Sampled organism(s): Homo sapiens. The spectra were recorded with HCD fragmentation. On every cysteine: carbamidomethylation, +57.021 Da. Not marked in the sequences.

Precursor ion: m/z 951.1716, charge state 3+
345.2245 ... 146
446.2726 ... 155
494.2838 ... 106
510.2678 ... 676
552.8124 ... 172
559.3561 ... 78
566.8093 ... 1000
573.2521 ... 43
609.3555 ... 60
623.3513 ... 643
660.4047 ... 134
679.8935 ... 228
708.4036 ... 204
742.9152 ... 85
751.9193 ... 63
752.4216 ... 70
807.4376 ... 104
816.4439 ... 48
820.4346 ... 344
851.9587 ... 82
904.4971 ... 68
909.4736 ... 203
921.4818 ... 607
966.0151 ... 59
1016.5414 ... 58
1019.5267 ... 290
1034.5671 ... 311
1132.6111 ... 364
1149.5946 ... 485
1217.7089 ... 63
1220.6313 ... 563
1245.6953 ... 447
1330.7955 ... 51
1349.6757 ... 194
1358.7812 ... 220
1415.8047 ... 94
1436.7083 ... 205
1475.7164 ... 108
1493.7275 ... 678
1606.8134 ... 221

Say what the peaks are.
{"y3": 345.2245, "y4": 446.2726, "b4": 494.2838, "b9(2+)": 510.2678, "y5": 559.3561, "b10(2+)": 566.8093, "b11(2+)": 623.3513, "y6": 660.4047, "b12(2+)": 679.8935, "b13(2+)": 708.4036, "b14-H2O(2+)": 742.9152, "b14(2+)": 751.9193, "b14(2+)+i": 752.4216, "b15-H2O(2+)": 807.4376, "b15(2+)": 816.4439, "y7": 820.4346, "b16(2+)": 851.9587, "b8": 904.4971, "b17(2+)": 909.4736, "y8": 921.4818, "b18(2+)": 966.0151, "b19(2+)": 1016.5414, "b9": 1019.5267, "y9": 1034.5671, "b10": 1132.6111, "y10": 1149.5946, "a11": 1217.7089, "y11": 1220.6313, "b11": 1245.6953, "y12": 1349.6757, "b12": 1358.7812, "b13": 1415.8047, "y13": 1436.7083, "y14-H2O": 1475.7164, "y14": 1493.7275, "y15": 1606.8134}

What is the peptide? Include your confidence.
#1 SLHRPALEDLLLGSEAN[Deamidated]LTCTLTGLR: 0.99

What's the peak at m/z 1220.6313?
The signal at m/z 1220.6313 is annotated y11: the last 11 residues (ANLTCTLTGLR), charge 1+.

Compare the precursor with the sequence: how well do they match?
Against the calculated m/z of 951.1709, the error is +0.7 ppm.

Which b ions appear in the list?
b4, b8, b9, b10, b11, b12, b13, b14, b15, b16, b17, b18 and b19.

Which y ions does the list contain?
y3, y4, y5, y6, y7, y8, y9, y10, y11, y12, y13, y14 and y15.